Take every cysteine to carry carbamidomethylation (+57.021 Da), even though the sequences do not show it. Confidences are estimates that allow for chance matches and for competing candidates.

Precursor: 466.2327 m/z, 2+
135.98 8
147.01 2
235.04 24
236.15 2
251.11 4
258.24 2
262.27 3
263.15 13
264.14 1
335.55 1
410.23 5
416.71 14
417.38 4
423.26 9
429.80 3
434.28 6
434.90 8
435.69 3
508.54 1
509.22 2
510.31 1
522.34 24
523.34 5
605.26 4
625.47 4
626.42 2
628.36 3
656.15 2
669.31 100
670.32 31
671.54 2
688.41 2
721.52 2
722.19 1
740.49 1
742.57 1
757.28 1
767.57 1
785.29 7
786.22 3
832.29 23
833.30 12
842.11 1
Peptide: VYM(ox)VFEK
Reliability: 0.99
Next best: none in contention
Modifications: oxidation on M3
Precursor error: -1.3 ppm
Bond coverage: 5 of 6
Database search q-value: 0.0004
Taxon: Bacillus subtilis
Precursor neutral mass: 930.451 Da
Residues whose order the peaks leave open: F5-E6
Matched peaks:
135.98,Y immonium
235.04,a2
263.15,b2
410.23,b3
416.71,y6²⁺
423.26,y3
509.22,b4
522.34,y4
523.34,y4 13C
628.36,a5
669.31,y5
670.32,y5 13C
785.29,b6
786.22,b6 13C
832.29,y6
833.30,y6 13C

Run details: The sample under study is from Bacillus subtilis subsp. subtilis str. 168. The study looks for new ribosome rescue factors in Bacillus subtilis and identifies YlmH as a ribosome-associated quality control factor. Proteomics of anti-FLAG pull-downs (YlmH-FLAG, other tagged proteins and an untagged control) confirmed that YlmH co-purifies with 50S ribosomal subunit proteins. Digestion: trypsin. Instrument for these spectra: Q Exactive Plus. Fragment m/z values are accurate only to about 0.5.